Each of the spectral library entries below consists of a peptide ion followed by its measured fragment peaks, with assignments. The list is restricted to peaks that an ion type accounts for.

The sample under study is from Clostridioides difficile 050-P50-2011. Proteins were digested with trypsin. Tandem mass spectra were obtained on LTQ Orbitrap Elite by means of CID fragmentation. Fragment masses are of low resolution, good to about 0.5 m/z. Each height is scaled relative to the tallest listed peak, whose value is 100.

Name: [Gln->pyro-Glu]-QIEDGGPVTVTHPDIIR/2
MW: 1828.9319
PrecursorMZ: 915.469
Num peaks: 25
401.28 18 y3+
526.38 12 b5+ or y9++
583.30 16 b6+
613.37 94 y5+
614.50 29 y5+ 13C
624.52 32 y11++
681.51 63 y13++
750.50 52 y6+
751.52 14 y6+ 13C
762.46 13 b8-NH3+
803.69 12 y15++
851.60 100 y7+
852.63 20 y7+ 13C
862.47 12 b9-H2O+
880.48 13 b9+
950.59 57 y8+
951.66 15 y8+ 13C
962.59 14 b10-NH3+
1033.64 13 y9-H2O+
1051.62 83 y9+
1052.67 17 y9+ 13C
1199.68 21 b12-H2O+
1200.70 10 b12-H2O+ 13C
1217.67 56 b12+
1218.59 15 b12+ 13C
ID confidence: 99%

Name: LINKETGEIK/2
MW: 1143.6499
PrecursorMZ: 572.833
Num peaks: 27
199.10 19 a2+
243.27 7 y2-NH3+
260.18 33 y2+
341.34 6 b3+
446.35 11 y4+
451.46 23 b4-H2O+
459.88 100 y8++
516.65 35 y9++
547.27 32 y5+
548.35 10 y5+ 13C
564.10 54 precursor-H2O++
598.54 11 b5+
658.43 10 y6-H2O+
659.44 17 y6-NH3+
676.39 43 y6+
677.41 22 y6+ 13C
804.56 25 y7+
805.64 7 y7+ 13C
867.61 7 b8-H2O+
868.56 8 b8-NH3+
885.59 42 b8+
886.58 17 b8+ 13C
900.62 9 y8-H2O+
918.64 69 y8+
919.60 28 y8+ 13C
998.73 13 b9+
999.66 8 b9+ 13C
ID confidence: 99%

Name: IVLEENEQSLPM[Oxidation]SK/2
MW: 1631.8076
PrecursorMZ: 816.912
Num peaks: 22
478.27 100 y4+
479.23 17 y4+ 13C
591.41 10 y5+
678.47 24 y6+
698.36 7 b6+
711.13 39 y12++
760.59 6 y13++
789.50 9 y7-NH3+
806.44 12 y7+
938.42 4 b8-NH3+
955.49 9 b8+
1042.48 16 b9+
1049.47 17 y9+
1050.53 8 y9+ 13C
1137.55 32 b10-H2O+
1155.62 47 b10+
1156.60 35 b10+ 13C
1178.66 13 y10+
1179.58 6 y10+ 13C
1307.62 10 y11+
1399.64 4 b12+
1420.67 10 y12+
ID confidence: 99%

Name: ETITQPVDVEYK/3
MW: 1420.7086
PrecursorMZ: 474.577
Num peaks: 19
326.17 12 b3-H2O+
376.28 42 b7-H2O++ or y6++
385.26 29 b7++
425.29 94 y7++
427.21 19 b4-H2O+
428.21 5 b4-H2O+ 13C
439.17 12 y3+
442.87 11 b8++
445.30 6 b4+
489.43 16 y8++
538.30 12 y4+
539.87 61 y9++
555.35 17 b5-H2O+
573.21 17 b5+
596.22 14 y10++
653.32 100 y5+
654.34 23 y5+ 13C
849.38 25 y7+
850.50 8 y7+ 13C
ID confidence: 99%

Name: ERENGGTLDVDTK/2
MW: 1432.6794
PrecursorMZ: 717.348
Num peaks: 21
248.13 27 y2+
363.30 8 y3+
444.31 11 y4-H2O+ or y9-H2O++
462.39 19 y4+
463.46 5 y4+ 13C
577.36 6 y5+
643.90 10 y12-H2O++
652.99 18 y12++
673.50 7 y6-NH3+
690.51 11 y6+
708.48 100 precursor-H2O++
954.56 12 b9-H2O+
972.50 63 b9+
973.49 12 b9+ 13C
1071.65 15 b10+
1072.64 6 b10+ 13C
1148.58 5 y11+
1168.70 20 b11-H2O+
1186.66 49 b11+
1187.54 27 b11+ 13C
1287.68 8 b12+
ID confidence: 99%

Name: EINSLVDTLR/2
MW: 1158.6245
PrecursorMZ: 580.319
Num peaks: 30
243.11 3 b2+
288.19 4 y2+
339.15 8 b3-H2O+
357.29 3 b3+
389.29 9 y3+
390.18 2 y3+ 13C
426.26 11 b4-H2O+
444.25 4 b4+
459.39 8 y8++
504.32 83 y4+
505.30 11 y4+ 13C
539.26 39 b5-H2O+
557.34 21 b5+
558.46 4 b5+ 13C
571.16 15 precursor-H2O++
603.36 100 y5+
604.39 23 y5+ 13C
638.38 32 b6-H2O+
656.47 6 b6+
657.42 2 b6+ 13C
716.49 23 y6+
717.50 5 y6+ 13C
785.52 2 y7-H2O+
803.52 15 y7+
804.48 6 y7+ 13C
854.50 2 b8-H2O+
899.53 2 y8-H2O+
917.56 28 y8+
918.53 10 y8+ 13C
967.58 2 b9-H2O+
ID confidence: 99%